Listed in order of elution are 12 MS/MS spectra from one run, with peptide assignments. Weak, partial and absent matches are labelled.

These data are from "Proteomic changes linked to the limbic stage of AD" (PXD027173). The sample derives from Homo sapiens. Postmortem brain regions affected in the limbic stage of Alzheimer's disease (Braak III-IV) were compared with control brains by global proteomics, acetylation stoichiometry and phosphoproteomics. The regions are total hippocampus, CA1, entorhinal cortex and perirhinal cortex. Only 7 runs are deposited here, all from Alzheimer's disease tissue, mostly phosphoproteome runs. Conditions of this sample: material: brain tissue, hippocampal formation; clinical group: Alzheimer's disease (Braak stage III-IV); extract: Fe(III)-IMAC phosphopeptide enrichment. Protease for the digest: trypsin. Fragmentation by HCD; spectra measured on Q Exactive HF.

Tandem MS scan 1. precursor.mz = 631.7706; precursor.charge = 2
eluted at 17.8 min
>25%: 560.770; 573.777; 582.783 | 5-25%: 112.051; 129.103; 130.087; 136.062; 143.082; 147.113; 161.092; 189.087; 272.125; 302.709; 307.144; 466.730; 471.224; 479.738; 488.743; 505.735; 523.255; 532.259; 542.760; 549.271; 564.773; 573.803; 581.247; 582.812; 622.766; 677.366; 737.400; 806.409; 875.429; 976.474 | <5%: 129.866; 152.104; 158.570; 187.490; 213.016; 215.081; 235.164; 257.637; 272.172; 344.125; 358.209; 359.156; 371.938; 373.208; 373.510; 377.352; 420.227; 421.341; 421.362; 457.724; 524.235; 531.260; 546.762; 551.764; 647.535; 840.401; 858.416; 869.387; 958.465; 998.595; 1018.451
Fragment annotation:
ion	m/z
y1	147.113
y2	307.144
y3	420.227
y4	549.271
y5	677.366
y6	806.409
y9++	581.247
b2	189.087
y1-H2O	129.103
y1-NH3	130.087
y4-H2O	531.260
y7-H3PO4	875.429
y8-H3PO4	976.474
y8-H3PO4++	488.743
y9-H3PO4++	532.259
b3-H2O	272.125
b4-H3PO4	359.156
b8-H3PO4	858.416
b9-H3PO4	1018.451
a2	161.092
parent-H3PO4++	582.783
parent-H2O++	622.766
Sequence: TSTS(ph)EKELC(cam)K (prob. 75%) / TST(ph)SEKELC(cam)K (prob. 25%)
These differ only in where the modification sits.
Protein match: Ankyrin-3 (ANK3, Q12955) | Residues: 2088-2097 | Taxon: Homo sapiens

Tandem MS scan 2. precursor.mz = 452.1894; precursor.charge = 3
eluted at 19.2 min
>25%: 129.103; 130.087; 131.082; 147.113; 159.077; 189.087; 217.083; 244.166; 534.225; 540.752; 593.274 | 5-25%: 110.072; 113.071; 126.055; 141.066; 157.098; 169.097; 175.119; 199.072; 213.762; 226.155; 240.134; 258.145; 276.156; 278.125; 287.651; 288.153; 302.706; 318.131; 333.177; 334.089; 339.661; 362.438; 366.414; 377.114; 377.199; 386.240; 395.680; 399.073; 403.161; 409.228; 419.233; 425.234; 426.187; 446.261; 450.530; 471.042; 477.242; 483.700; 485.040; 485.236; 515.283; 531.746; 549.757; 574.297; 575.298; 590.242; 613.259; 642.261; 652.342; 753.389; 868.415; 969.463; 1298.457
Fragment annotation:
ion	m/z
y1	147.113
y2	276.156
y3	333.177
y4	446.261
y5	613.259
y7++	426.187
y8++	483.700
y9++	534.225
y11++	642.261
b2	159.077
y1-H2O	129.103
y1-NH3	130.087
y2-H2O	258.145
y5-H3PO4	515.283
y6-H3PO4	652.342
y7-H3PO4	753.389
y7-H3PO4++	377.199
y8-H3PO4	868.415
y9-H3PO4	969.463
y9-H3PO4++	485.236
y10-H3PO4++	549.757
y11-H3PO4++	593.274
b2-H2O	141.066
a2	131.082
internal SE-CO	189.087
internal SE-H2O	199.072
internal SE	217.083
internal SET	318.131
immonium H	110.072
Sequence: ASETDTHS(ph)IGEK (prob. 95%)
Theoretical neutral mass: 1353.5450 Da | Protein match: BCL2/adenovirus E1B 19 kDa protein-interacting protein 3 (BNIP3, Q12983) | Residues: 79-90 | Taxon: Homo sapiens

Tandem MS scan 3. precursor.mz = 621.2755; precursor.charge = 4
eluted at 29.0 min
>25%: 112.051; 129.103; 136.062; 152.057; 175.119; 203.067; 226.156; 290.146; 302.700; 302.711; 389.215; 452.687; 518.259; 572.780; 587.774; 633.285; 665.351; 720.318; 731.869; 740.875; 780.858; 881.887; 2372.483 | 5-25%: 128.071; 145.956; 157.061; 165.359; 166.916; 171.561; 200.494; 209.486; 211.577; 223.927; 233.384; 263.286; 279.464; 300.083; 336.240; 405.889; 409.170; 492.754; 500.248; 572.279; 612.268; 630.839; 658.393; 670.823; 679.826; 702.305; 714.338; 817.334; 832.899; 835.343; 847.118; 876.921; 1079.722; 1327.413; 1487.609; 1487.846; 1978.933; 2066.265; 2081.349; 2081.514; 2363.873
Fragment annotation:
ion	m/z
y1	175.119
y2	290.146
y3	389.215
y4	518.259
y5	633.285
y6	720.318
y7	835.343
b2	226.156
b12++	679.826
b14++	780.858
b16++	881.887
y4-H2O	500.248
y6-H2O	702.305
y7-H2O	817.334
y7-H2O++	409.170
y8-H2O++	452.687
b3-H2O	336.240
b12-H3PO4++	630.839
b12-H2O++	670.823
b13-H2O++	714.338
b14-H3PO4++	731.869
b16-H3PO4++	832.899
internal SD	203.067
Sequence: KPKPERPPS(ph)SSSSDSDSDEVDR (prob. 30%) / KPKPERPPSS(ph)SSSDSDSDEVDR (prob. 30%) / KPKPERPPSSS(ph)SSDSDSDEVDR (prob. 15%) / KPKPERPPSSSS(ph)SDSDSDEVDR (prob. 10%)
These differ only in where the modification sits.
Protein match: Hepatoma-derived growth factor-related protein 2 (HDGFL2, Q7Z4V5) | Residues: 291-312 | Taxon: Homo sapiens

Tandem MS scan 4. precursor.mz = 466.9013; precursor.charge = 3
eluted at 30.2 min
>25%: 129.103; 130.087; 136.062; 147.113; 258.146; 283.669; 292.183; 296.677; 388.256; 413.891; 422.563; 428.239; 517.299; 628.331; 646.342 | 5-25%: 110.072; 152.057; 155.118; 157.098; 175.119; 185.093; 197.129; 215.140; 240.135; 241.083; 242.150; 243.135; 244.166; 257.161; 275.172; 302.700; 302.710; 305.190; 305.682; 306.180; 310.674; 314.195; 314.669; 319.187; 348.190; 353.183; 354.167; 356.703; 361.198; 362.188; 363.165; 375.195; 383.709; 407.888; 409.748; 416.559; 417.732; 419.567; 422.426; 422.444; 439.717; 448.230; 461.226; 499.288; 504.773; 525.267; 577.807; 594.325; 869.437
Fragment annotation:
ion	m/z
y1	147.113
y2	275.172
y3	388.256
y4	517.299
y5	646.342
b2++	129.103
y1-NH3	130.087
y2-H2O	257.161
y2-NH3	258.146
y4-H2O	499.288
y5-H2O	628.331
y5-H2O++	314.669
b10-H3PO4++	577.807
parent-NH3+++	461.226
Sequence: KKDTS(ph)LEELQK (prob. 65%) / KKDT(ph)SLEELQK (prob. 35%)
These differ only in where the modification sits.
Protein match: Stathmin-3 (STMN3, Q9NZ72) | Residues: 77-87 | Taxon: Homo sapiens

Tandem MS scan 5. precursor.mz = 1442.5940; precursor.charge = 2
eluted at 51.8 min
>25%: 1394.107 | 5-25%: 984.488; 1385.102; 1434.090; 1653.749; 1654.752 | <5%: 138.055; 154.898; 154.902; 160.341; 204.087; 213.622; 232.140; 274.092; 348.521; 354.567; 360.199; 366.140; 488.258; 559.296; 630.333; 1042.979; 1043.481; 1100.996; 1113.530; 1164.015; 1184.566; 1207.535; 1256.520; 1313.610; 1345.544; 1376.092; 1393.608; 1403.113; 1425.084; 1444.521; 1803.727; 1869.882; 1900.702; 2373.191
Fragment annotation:
ion	m/z
y2	232.140
y3	360.199
y5	488.258
y6	559.296
y7	630.333
y10	984.488
y11	1113.530
y12	1184.566
y13	1313.610
y16	1653.749
y20++	1042.979
b17	1900.702
y23-NH3++	1164.015
b13-H3PO4	1345.544
parent-H3PO4++	1393.608
parent-NH3++	1434.090
y20++ isotope	1043.481
y16 isotope	1654.752
Sequence: (ac)-TTES(ph)GSDSESKPDQEAEPQEAAGAQGR (prob. 25%) / (ac)-TTESGS(ph)DSESKPDQEAEPQEAAGAQGR (prob. 25%) / (ac)-T(ph)TESGSDSESKPDQEAEPQEAAGAQGR (prob. 15%) / (ac)-TT(ph)ESGSDSESKPDQEAEPQEAAGAQGR (prob. 15%)
These differ only in where the modification sits.
Protein match: Band 4.1-like protein 3 (EPB41L3, Q9Y2J2) | Residues: 2-28 | Taxon: Homo sapiens

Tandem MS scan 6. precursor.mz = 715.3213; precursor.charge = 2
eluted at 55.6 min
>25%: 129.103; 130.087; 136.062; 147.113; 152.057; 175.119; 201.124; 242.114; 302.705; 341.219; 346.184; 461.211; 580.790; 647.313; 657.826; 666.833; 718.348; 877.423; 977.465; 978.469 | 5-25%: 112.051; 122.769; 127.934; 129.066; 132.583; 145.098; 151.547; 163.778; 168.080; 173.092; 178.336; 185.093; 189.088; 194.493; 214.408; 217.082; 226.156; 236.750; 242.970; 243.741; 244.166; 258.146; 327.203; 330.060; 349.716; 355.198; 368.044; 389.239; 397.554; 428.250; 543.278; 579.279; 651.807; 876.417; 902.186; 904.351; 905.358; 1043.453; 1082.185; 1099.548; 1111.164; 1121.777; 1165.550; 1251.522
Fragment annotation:
ion	m/z
y1	175.119
y3	346.184
y4	461.211
y6	647.313
y7	718.348
y9	876.417
y10	977.465
b2	173.092
b3-H3PO4	242.114
b4-H3PO4	355.198
b6-H3PO4	543.278
a2	145.098
internal ASV	258.146
Sequence: TAS(ph)LTSAASVDGNR (prob. 95%)
Theoretical neutral mass: 1428.6246 Da | Protein match: Protein NDRG2 (NDRG2, Q9UN36) | Residues: 330-343 | Taxon: Homo sapiens

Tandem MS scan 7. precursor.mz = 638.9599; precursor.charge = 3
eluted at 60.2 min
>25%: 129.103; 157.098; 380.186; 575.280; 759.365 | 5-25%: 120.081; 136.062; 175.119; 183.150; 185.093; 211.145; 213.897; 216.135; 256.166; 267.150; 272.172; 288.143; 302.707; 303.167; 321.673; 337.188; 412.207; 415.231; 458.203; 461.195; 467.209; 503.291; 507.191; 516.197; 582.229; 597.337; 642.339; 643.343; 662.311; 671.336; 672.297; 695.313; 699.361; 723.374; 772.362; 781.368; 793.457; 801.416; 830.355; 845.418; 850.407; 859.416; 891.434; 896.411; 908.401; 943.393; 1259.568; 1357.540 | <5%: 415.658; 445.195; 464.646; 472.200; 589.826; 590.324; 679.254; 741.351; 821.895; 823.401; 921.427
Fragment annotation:
ion	m/z
y4	415.231
y5	582.229
y6	695.313
y8	891.434
y12	1357.540
y15++	830.355
y17++	908.401
b2	157.098
b3	256.166
y6-H3PO4	597.337
y8-H3PO4	793.457
y12-H3PO4	1259.568
y15-H3PO4++	781.368
y17-H3PO4++	859.416
a2	129.103
internal SSK	303.167
Sequence: VGVSSKPDSS(ph)PVLS(ph)PGNK (prob. 70%) / VGVSSKPDS(ph)SPVLS(ph)PGNK (prob. 20%)
These differ only in where the modification sits.
Protein match: Misshapen-like kinase 1 (MINK1, Q8N4C8) | Residues: 769-786 | Taxon: Homo sapiens

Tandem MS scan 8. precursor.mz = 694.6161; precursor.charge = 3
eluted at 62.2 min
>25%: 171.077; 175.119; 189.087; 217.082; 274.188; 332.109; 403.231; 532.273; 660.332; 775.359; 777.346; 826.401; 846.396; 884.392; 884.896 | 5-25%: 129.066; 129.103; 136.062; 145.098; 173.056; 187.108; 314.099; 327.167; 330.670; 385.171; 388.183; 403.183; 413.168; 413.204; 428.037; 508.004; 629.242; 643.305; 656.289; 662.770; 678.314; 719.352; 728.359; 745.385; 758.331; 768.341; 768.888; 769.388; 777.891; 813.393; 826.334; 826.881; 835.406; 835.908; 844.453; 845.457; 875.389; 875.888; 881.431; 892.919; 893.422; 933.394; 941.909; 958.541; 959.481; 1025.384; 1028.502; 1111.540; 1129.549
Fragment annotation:
ion	m/z
y1	175.119
y2	274.188
y3	403.231
y4	532.273
y5	660.332
y5++	330.670
y6	775.359
y6++	388.183
y7	846.396
y8	959.481
y11++	678.314
y13++	826.334
b2	217.082
b3	332.109
y5-NH3	643.305
y6-NH3	758.331
y9-H3PO4	1028.502
y10-H3PO4	1129.549
y13-H3PO4++	777.346
y14-H3PO4++	826.881
y15-H3PO4++	884.392
y16-H3PO4++	941.909
b3-H2O	314.099
b4-H2O	413.168
b6-H3PO4	629.242
b9-H3PO4	1025.384
b12-H3PO4++	662.770
a2	189.087
y15-H3PO4++ isotope	884.896
Sequence: TDDVS(ph)EKTS(ph)LADQEEVR (prob. 90%) / TDDVS(ph)EKT(ph)SLADQEEVR (prob. 5%)
These differ only in where the modification sits.
Theoretical neutral mass: 2080.8239 Da | Protein match: Phospholipid-transporting ATPase IA (ATP8A1, Q9Y2Q0) | Residues: 21-37 | Taxon: Homo sapiens

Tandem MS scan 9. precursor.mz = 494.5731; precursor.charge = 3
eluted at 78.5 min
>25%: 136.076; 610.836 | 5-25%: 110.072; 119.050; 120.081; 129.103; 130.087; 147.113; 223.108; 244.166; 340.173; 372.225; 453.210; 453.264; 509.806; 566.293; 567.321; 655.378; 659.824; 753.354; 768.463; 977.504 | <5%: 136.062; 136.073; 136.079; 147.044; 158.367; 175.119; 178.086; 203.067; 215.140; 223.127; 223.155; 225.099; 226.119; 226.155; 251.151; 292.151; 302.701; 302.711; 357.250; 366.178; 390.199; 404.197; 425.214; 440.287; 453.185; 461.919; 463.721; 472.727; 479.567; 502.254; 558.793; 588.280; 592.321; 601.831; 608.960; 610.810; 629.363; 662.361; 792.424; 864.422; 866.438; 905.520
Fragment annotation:
ion	m/z
y1	147.113
y2	244.166
y3	357.250
y6	753.354
y7	866.438
y8++	502.254
y9++	558.793
y11++	659.824
b8++	472.727
y1-H2O	129.103
y1-NH3	130.087
y2-H2O	226.155
y4-H3PO4	440.287
y6-H3PO4	655.378
y7-H3PO4	768.463
y7-NH3++	425.214
y8-H3PO4	905.520
y8-H3PO4++	453.264
y9-H3PO4++	509.806
y10-H3PO4++	567.321
y11-H3PO4++	610.836
b8-H2O++	463.721
a2	223.108
parent-H3PO4+++	461.919
internal SD	203.067
internal LH-CO	223.155
internal LH	251.151
internal DLH	366.178
internal SDLH	453.210
immonium H	110.072
immonium Y	136.076
Sequence: YSDLHISQT(ph)LPK (prob. 65%) / YSDLHIS(ph)QTLPK (prob. 30%)
These differ only in where the modification sits.
Protein match: Kinase suppressor of Ras 2 (KSR2, Q6VAB6) | Residues: 489-500 | Taxon: Homo sapiens

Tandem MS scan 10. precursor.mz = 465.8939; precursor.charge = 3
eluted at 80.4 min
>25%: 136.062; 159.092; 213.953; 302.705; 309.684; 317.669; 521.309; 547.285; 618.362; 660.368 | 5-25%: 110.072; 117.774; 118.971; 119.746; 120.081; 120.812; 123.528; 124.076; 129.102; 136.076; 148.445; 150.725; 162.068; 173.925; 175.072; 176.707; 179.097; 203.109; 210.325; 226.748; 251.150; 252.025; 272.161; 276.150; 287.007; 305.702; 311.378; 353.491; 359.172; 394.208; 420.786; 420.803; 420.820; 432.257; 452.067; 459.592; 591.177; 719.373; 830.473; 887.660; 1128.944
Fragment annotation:
ion	m/z
y4	521.309
y5	618.362
y5++	309.684
b2	251.150
y1-H2O	129.102
immonium H	110.072
immonium F	120.081
Sequence: LHSSS(ph)SVPNFLK (prob. 25%) / LHS(ph)SSSVPNFLK (prob. 25%) / LHSSSS(ph)VPNFLK (prob. 20%) / LHSS(ph)SSVPNFLK (prob. 20%)
These differ only in where the modification sits.
Protein match: Isoform 2 of TBC1 domain family member 1 (TBC1D1, Q86TI0-2) | Residues: 702-713 | Taxon: Homo sapiens

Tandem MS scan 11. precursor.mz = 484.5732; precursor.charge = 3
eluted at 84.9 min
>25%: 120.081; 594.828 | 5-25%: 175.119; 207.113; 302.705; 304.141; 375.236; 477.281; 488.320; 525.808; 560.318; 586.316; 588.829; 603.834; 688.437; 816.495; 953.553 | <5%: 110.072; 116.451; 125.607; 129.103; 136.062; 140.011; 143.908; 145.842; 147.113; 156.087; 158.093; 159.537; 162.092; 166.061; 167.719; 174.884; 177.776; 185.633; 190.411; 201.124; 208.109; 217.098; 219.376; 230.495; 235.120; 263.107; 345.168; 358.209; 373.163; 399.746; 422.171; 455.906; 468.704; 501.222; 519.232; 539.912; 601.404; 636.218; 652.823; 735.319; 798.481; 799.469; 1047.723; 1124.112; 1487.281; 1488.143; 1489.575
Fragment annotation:
ion	m/z
y1	175.119
y3	375.236
y4	488.320
y5	601.404
y6	688.437
y7	816.495
y8	953.553
y8++	477.281
y9++	525.808
y11++	652.823
b5	636.218
y1-NH3	158.093
y3-NH3	358.209
y7-H2O	798.481
y7-NH3	799.469
y7-H2O++	399.746
y10-H3PO4++	560.318
y11-H3PO4++	603.834
b2-H2O	217.098
a2	207.113
internal SL	201.124
internal PH	235.120
immonium H	110.072
immonium F	120.081
Sequence: FSS(ph)PHQSLLSIR (prob. 95%)
Theoretical neutral mass: 1450.6970 Da | Protein match: Sodium channel protein type 2 subunit alpha (SCN2A, Q99250) | Residues: 552-563 | Taxon: Homo sapiens

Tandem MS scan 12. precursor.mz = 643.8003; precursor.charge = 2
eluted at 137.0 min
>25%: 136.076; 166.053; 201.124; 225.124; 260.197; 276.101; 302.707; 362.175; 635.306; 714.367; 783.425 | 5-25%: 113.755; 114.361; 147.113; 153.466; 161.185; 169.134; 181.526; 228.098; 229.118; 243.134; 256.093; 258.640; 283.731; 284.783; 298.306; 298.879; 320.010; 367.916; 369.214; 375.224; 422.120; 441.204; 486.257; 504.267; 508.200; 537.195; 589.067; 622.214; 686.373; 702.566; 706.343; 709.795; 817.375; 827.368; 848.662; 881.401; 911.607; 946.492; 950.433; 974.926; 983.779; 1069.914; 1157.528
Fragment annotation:
ion	m/z
y1	147.113
y2	260.197
y3	375.224
y4	504.267
y7	881.401
y7++	441.204
b2	243.134
y4-H2O	486.257
y6-H3PO4	686.373
y7-H3PO4	783.425
y8-H3PO4	946.492
b2-H2O	225.124
internal PS(ph)LED	622.214
immonium Y	136.076
Sequence: (ac)-SLYPS(ph)LEDLK (prob. 99%)
Theoretical neutral mass: 1285.5843 Da